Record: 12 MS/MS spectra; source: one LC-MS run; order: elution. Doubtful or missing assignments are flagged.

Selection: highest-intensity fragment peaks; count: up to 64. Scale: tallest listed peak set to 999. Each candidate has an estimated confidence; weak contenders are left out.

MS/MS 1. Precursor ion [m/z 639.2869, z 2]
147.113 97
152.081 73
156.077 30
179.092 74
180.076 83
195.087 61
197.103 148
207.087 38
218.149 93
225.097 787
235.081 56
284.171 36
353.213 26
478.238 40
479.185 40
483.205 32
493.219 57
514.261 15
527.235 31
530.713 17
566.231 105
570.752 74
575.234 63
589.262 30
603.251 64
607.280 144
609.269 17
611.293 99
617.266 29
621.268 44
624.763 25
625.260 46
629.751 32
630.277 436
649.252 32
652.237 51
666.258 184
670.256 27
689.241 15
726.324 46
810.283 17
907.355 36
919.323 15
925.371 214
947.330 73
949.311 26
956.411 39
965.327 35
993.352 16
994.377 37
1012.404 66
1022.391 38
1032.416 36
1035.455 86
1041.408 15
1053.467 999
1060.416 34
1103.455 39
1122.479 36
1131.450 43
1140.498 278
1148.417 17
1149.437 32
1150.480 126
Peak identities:
- y1, 147.113
- a2, 197.103
- b2-H2O, 207.087
- y2, 218.149
- b2, 225.097
- y9++, 527.235
- b9++, 530.713
- b10++, 566.231
- y10++, 570.752
- y5, 611.293
- parent-H2O++, 630.277
- b6-H2O, 649.252
- y6, 726.324
- b8, 947.330
- y8, 956.411
- a9, 1032.416
- y9-H2O, 1035.455
- y9, 1053.467
- b9, 1060.416
- a10, 1103.455
- y10-H2O, 1122.479
- b10, 1131.450
- y10, 1140.498
What it could be:
1. HSPTEDEEIAK with a sodium ion in place of a proton (+21.982 Da) (unlocalised) 0.90
Protein match: Microtubule-associated protein 1B (Map1b, P15205)

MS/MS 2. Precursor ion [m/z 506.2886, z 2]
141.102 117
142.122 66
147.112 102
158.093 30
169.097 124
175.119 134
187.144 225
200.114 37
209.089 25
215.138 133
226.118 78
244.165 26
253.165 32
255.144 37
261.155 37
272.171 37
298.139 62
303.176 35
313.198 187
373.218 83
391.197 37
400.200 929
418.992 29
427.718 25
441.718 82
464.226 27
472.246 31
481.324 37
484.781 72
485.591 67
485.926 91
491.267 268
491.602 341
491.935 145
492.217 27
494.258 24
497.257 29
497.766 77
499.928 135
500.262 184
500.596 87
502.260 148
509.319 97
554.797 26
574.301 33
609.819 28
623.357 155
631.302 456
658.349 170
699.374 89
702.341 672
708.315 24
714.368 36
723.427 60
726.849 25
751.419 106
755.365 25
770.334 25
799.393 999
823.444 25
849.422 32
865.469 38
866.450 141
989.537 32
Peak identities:
- y1, 147.112
- y2, 261.155
- b5-H2O++, 303.176
- b2, 313.198
- a4, 481.324
- b4, 509.319
- b5, 623.357
- y6, 699.374
- a6, 723.427
- b6, 751.419
- b7, 865.469
What it could be:
1. [Carbamyl]-LRPVNQNK 0.30

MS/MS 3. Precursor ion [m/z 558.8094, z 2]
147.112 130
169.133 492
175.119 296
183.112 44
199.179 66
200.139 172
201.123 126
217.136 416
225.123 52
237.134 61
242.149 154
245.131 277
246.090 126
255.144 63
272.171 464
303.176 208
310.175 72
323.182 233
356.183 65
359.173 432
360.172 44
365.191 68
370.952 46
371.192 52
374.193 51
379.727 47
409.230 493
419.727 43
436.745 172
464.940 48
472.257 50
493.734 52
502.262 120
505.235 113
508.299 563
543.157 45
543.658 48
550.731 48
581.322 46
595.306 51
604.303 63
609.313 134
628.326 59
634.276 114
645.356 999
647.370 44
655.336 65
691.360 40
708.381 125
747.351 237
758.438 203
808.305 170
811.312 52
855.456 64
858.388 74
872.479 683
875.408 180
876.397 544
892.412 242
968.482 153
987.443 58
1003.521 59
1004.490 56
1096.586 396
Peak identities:
- y1, 175.119
- a2, 217.136
- HV internal, 237.134
- b2, 245.131
- MN internal, 246.090
- y2-NH3, 255.144
- y2, 272.171
- y5++, 323.182
- b3, 359.173
- NIH internal, 365.191
- HVH internal, 374.193
- y6++, 379.727
- y3, 409.230
- y7++, 436.745
- b4, 472.257
- y8++, 502.262
- y4, 508.299
- a5, 581.322
- b5, 609.313
- y5-NH3, 628.326
- y5, 645.356
- b6-NH3, 691.360
- b6, 708.381
- y6, 758.438
- y7-NH3, 855.456
- y7, 872.479
- y8, 1003.521
What it could be:
1. LMNIHVHPR 0.99
Chemical formula: C49H81N17O11S
Calculated monoisotopic mass: 1115.6022 Da
Precursor mass error: +1.8 ppm
Protein match: 6-phosphofructo-2-kinase/fructose-2,6-bisphosphatase 2 (Pfkfb2, Q9JJH5)

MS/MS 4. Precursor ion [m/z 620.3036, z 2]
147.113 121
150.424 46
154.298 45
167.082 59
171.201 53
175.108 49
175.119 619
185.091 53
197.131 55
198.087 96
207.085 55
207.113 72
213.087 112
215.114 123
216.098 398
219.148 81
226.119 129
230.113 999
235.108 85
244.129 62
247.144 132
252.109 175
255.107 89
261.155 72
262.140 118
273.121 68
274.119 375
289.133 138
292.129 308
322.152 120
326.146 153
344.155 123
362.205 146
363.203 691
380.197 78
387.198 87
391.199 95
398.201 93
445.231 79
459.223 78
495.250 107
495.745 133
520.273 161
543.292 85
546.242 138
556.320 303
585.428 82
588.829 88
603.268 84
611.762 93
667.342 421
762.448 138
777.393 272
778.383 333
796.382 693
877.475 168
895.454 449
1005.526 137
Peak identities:
- y1, 147.113
- b3-H2O, 198.087
- b3, 216.098
- y2-NH3, 244.129
- GSQ-H2O internal, 255.107
- y2, 261.155
- GSQ internal, 273.121
- b4-H2O, 326.146
- b4, 344.155
- y3, 362.205
- y5, 520.273
- y6, 667.342
- y7-H2O, 778.383
- y7, 796.382
- y8, 895.454
What it could be:
1. AGSQVEFGTTNK via the M+1 peak 0.99
Chemical formula: C52H83N15O20
Calculated monoisotopic mass: 1237.5939 Da

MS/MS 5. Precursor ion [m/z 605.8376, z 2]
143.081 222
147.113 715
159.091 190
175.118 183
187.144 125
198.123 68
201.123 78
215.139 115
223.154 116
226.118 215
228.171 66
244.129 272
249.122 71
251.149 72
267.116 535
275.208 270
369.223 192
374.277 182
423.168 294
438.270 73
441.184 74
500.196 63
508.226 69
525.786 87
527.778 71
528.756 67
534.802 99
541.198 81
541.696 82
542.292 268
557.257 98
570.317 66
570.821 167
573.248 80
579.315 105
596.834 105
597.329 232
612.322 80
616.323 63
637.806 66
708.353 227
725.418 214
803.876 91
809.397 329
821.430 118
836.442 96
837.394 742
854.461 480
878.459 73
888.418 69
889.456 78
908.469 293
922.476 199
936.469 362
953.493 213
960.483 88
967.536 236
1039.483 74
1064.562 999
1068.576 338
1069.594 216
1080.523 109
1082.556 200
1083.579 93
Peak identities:
- b2, 143.081
- y1, 147.113
- TL-CO internal, 187.144
- LS internal, 201.123
- TL internal, 215.139
- b3-H2O, 226.118
- VK internal, 228.171
- b3, 244.129
- y2, 275.208
- y3, 374.277
- y9-H2O++, 525.786
- y9++, 534.802
- y10++, 570.317
- parent-H2O++, 596.834
- parent-NH3++, 597.329
- y5, 612.322
- y6, 725.418
- a8, 809.397
- y7-H2O, 836.442
- b8, 837.394
- y7, 854.461
- a9, 908.469
- b9, 936.469
- y8, 967.536
- b10, 1064.562
- y9, 1068.576
What it could be:
1. AATLELSEVKK and a sodium ion in place of a proton (+21.982 Da), position not fixed by the fragments 0.90
Protein match: Golgin A3 (Golga3, D3ZLD5)

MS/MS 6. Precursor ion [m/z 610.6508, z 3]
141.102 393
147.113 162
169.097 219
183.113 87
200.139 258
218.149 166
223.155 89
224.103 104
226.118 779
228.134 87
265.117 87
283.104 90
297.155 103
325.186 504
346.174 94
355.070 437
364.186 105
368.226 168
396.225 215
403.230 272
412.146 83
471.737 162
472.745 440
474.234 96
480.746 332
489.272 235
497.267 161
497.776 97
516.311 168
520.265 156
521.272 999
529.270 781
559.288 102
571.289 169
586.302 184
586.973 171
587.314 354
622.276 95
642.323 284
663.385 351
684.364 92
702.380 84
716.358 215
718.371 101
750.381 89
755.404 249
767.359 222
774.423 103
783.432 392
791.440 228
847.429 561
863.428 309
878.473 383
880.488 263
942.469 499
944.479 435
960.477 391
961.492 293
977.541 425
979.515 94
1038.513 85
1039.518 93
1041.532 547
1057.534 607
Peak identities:
- a2, 141.102
- y1, 147.113
- b2, 169.097
- y2-H2O, 200.139
- y2, 218.149
- b3, 297.155
- PQV internal, 325.186
- VYT-H2O internal, 346.174
- VYT internal, 364.186
- a4, 368.226
- b4, 396.225
- y8-H2O++, 471.737
- y8++, 480.746
- y9-H2O++, 520.265
- y9++, 529.270
- b5, 559.288
- y15+++, 586.973
- b6-H2O, 642.323
- PQVYTI internal, 702.380
- y6, 750.381
- b7-H2O, 755.404
- y7, 863.428
- y8-H2O, 942.469
- y8, 960.477
- y9-H2O, 1039.518
- y9, 1057.534
What it could be:
1. APQVYTIPPP[Oxidation]KEQM[Oxidation]AK 0.20
2. APQVYTIPP[Oxidation]PKEQM[Oxidation]AK 0.10
3. APQVYTIP[Oxidation]PPKEQM[Oxidation]AK 0.05

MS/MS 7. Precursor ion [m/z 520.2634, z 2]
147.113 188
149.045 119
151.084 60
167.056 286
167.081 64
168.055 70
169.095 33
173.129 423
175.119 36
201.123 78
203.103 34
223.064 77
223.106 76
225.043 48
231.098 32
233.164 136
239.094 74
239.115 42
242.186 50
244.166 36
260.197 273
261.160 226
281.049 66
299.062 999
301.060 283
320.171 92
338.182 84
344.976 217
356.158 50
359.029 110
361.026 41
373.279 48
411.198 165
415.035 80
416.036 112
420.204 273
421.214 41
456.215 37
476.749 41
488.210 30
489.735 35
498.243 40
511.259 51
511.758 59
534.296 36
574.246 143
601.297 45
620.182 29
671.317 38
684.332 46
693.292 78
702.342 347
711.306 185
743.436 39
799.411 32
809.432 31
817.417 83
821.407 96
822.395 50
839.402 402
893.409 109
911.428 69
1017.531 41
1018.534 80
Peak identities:
- y1, 147.113
- a2, 173.129
- b2, 201.123
- b3-H2O, 320.171
- b3, 338.182
- y7-H2O++, 411.198
- y7++, 420.204
- y8++, 476.749
- y4, 488.210
- parent-H2O++, 511.259
- parent-H2O++ iso1, 511.758
- y5, 601.297
- y6-H2O, 684.332
- y6, 702.342
- y7, 839.402
- b8, 893.409
What it could be:
1. SIHTLFGDK + a sodium ion in place of a proton (+21.982 Da) (site open) 0.75
2. SLHTLFGDK with a sodium ion in place of a proton (+21.982 Da) (unlocalised) 0.15

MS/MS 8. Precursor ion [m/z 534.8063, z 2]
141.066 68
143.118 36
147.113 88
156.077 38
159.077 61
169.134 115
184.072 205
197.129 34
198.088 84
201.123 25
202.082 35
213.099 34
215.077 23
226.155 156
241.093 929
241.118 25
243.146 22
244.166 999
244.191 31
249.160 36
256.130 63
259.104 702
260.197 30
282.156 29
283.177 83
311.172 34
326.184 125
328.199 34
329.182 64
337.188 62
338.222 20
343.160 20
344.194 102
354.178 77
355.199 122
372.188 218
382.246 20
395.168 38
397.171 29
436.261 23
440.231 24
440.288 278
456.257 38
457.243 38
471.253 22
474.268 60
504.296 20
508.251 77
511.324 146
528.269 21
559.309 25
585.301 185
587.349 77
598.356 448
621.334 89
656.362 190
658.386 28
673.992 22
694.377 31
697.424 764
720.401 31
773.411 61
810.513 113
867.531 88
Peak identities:
- TG-H2O internal, 141.066
- y1, 147.113
- TG internal, 159.077
- PV-CO internal, 169.134
- b2-H2O, 184.072
- PV internal, 197.129
- b2, 202.082
- y2-H2O, 226.155
- b3-H2O, 241.093
- y2, 244.166
- SAP internal, 256.130
- b3, 259.104
- a4, 344.194
- b4-H2O, 354.178
- VSAP internal, 355.199
- b4, 372.188
- y4, 440.288
- b5, 471.253
- y5, 511.324
- y6, 598.356
- y7, 697.424
- y8, 810.513
- y9, 867.531
What it could be:
1. [Carbamyl]-GTGIVSAPVPK 0.85
Chemical formula: C47H81N13O15
Calculated monoisotopic mass: 1067.5975 Da
Precursor mass error: +0.5 ppm

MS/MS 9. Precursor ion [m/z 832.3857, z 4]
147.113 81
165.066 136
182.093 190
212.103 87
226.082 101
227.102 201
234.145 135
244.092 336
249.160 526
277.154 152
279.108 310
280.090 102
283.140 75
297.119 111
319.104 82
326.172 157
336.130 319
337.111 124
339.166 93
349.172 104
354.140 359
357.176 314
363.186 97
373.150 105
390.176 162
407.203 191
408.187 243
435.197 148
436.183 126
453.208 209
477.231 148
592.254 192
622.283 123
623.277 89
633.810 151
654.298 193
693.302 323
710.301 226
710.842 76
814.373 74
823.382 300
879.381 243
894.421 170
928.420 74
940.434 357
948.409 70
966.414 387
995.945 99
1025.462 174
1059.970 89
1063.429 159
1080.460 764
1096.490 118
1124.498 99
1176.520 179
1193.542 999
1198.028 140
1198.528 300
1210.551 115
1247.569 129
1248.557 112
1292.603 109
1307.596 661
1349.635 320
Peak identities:
- y1, 147.113
- a2, 249.160
- b2, 277.154
- y3, 363.186
- y11++, 633.810
- y6-NH3, 693.302
- y24+++, 940.434
- y18++, 1059.970
- y19++, 1124.498
- y20++, 1198.028
- y20++ iso1, 1198.528
- y21++, 1247.569
What it could be:
1. YITEPEVVFEEHEVNEDARPMTAFESEK via the M+1 peak 0.90
Chemical formula: C146H217N35O52S
Calculated monoisotopic mass: 3324.5133 Da
Protein match: G-rich sequence factor 1 (Grsf1, A0A8I6G4I5)

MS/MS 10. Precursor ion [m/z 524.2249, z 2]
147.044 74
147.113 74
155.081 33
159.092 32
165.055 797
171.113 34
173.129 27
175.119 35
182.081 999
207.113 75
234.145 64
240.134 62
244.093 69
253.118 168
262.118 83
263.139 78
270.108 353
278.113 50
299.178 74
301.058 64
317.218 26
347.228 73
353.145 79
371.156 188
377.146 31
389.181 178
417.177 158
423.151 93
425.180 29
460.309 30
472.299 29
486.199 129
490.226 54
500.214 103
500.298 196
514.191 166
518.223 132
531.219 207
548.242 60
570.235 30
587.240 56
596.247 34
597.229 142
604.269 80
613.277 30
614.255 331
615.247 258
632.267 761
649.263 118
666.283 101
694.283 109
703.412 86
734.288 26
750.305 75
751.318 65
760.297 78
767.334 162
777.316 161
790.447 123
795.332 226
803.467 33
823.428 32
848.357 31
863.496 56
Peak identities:
- PG internal, 155.081
- a2, 171.113
- y1, 182.081
- y2, 253.118
- FN internal, 262.118
- PGD internal, 270.108
- NY internal, 278.113
- b4-H2O, 353.145
- b4, 371.156
- DFN internal, 377.146
- PGDF internal, 417.177
- FNY internal, 425.180
- a5, 490.226
- b5-H2O, 500.214
- b5, 518.223
- PGDFN internal, 531.219
- a6, 604.269
- b6-H2O, 614.255
- b6, 632.267
- PGDFNY internal, 694.283
- a7, 767.334
- b7-H2O, 777.316
- b7, 795.332
- b8-H2O, 848.357
What it could be:
1. TPGDFNYAY 0.99
Chemical formula: C49H62N10O16
Calculated monoisotopic mass: 1046.4345 Da
Precursor mass error: +0.7 ppm
Protein match: Microtubule-associated protein 1B (Map1b, P15205)

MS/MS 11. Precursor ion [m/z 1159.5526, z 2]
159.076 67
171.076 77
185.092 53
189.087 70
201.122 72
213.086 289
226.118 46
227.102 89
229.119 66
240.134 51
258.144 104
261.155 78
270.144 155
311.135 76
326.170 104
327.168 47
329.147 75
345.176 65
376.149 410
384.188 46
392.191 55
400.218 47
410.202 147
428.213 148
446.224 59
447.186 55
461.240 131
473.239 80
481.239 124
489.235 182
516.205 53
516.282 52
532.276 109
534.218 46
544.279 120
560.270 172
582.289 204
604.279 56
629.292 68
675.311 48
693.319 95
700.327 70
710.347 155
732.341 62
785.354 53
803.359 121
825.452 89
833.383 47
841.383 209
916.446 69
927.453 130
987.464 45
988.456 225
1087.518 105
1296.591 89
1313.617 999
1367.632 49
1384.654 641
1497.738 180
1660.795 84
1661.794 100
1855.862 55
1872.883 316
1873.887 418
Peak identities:
- GT internal, 159.076
- b2-H2O, 171.076
- PD-CO internal, 185.092
- b2, 189.087
- TV internal, 201.122
- PD internal, 213.086
- PE internal, 227.102
- EV internal, 229.119
- TVG-H2O internal, 240.134
- TVG internal, 258.144
- y2, 261.155
- b3-H2O, 270.144
- PEV internal, 326.170
- b4-H2O, 327.168
- b4, 345.176
- PDY internal, 376.149
- b5-H2O, 428.213
- b5, 446.224
- PEVF internal, 473.239
- y4, 481.239
- PDYI internal, 489.235
- PDYIA internal, 560.270
- y5, 582.289
- PEVFM internal, 604.279
- y6-NH3, 693.319
- y6, 710.347
- PEVFMQ internal, 732.341
- b8-H2O, 803.359
- y7, 841.383
- b9-H2O, 916.446
- y17++, 987.464
- y8, 988.456
- y9, 1087.518
- y11-NH3, 1296.591
- y11, 1313.617
- y12-NH3, 1367.632
- y12, 1384.654
- y13, 1497.738
- y14, 1660.795
- y14 iso1, 1661.794
- y16-NH3, 1855.862
- y16, 1872.883
- y16 iso1, 1873.887
What it could be:
1. STVGTPDYIAPEVFMQTGYNK 0.99
Chemical formula: C104H156N24O34S
Calculated monoisotopic mass: 2317.0936 Da
Precursor mass error: -1.3 ppm

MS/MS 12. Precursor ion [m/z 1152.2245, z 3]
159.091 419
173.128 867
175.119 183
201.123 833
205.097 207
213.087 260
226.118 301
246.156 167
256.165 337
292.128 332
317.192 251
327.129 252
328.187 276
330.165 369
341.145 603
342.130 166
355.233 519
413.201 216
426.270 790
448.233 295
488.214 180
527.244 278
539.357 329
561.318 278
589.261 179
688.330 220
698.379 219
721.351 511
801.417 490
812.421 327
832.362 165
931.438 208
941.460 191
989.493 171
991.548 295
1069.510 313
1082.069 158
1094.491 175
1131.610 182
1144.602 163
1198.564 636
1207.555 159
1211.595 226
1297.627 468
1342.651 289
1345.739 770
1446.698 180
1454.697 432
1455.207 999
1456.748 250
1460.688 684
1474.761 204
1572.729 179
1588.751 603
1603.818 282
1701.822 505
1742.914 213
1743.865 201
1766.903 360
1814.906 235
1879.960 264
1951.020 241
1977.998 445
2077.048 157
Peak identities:
- imm W, 159.091
- a2, 173.128
- y1, 175.119
- b2, 201.123
- PQ internal, 226.118
- y2, 246.156
- QY internal, 292.128
- y3, 317.192
- b3, 330.165
- PQD internal, 341.145
- LLQ internal, 355.233
- b4-H2O, 413.201
- y4, 448.233
- PQDF internal, 488.214
- b5-H2O, 527.244
- y5, 561.318
- PQDFT internal, 589.261
- y6, 698.379
- y7, 812.421
- y8, 941.460
- y16++, 989.493
- y9, 1069.510
- y10, 1198.564
- y11, 1297.627
- y24++, 1454.697
- y24++ iso1, 1455.207
- y12, 1460.688
- y13, 1588.751
- y14, 1701.822
- y15, 1814.906
- y16, 1977.998
- y17, 2077.048
What it could be:
1. TVETNPQDFTGWVYLLQYVEQENHLMAAR via the M+2 peak 0.95
Chemical formula: C155H230N40O48S
Calculated monoisotopic mass: 3451.6507 Da
Protein match: Pre-mRNA-processing factor 39 (Prpf39, D4A5S9)

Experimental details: This sample is of Rattus norvegicus origin. The study asks how the activated GLP-1 receptor in pancreatic beta cells links to mitochondrial remodelling. Anti-FLAG co-immunoprecipitates from rat INS-1 832/3 cells stably expressing SNAP/FLAG-tagged human GLP-1R were analysed by label-free LC-MS/MS to define receptor interactors under vehicle versus brief agonist stimulation. The protease used was trypsin. The fragmentation method was HCD, and the measurements were made on Q Exactive.